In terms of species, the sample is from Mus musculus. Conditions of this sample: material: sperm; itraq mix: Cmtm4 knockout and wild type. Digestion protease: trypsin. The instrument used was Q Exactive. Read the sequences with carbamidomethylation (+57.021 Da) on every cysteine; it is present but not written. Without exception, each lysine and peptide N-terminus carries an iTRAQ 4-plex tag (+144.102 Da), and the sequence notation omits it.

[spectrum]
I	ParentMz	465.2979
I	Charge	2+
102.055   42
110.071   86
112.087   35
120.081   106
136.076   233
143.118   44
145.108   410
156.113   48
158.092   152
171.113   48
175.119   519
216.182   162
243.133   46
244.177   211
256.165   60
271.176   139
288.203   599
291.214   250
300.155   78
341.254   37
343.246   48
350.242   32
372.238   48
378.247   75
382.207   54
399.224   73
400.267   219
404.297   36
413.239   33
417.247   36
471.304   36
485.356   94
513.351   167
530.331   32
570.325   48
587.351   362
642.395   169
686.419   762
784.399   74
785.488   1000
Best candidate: VVGLELR (99%)
Modifications: only the fixed ones
Elemental formula: C39[13C]3H76N11[15N]O11
Precursor error: -1.6 ppm
Share of listed intensity explained: 68%
Backbone bonds with an ion: 6 of 6
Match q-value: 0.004
Organism: Mus musculus
Observed mass: 928.581 Da
Residues whose order the peaks leave open: none
Fragment matches:
imm(E): 102.055
imm(R-NH3): 112.087
internal GL-CO: 143.118
whole tag: 145.108
y1-NH3: 158.092
internal GL: 171.113
y1: 175.119
a1: 216.182
internal LE: 243.133
b1: 244.177
y2-NH3: 271.176
y2: 288.203
internal GLE: 300.155
b2: 343.246
internal VGLE: 399.224
b3: 400.267
internal GLEL: 413.239
y3: 417.247
a4: 485.356
b4: 513.351
y4: 530.331
y5-NH3: 570.325
y5: 587.351
b5: 642.395
y6: 686.419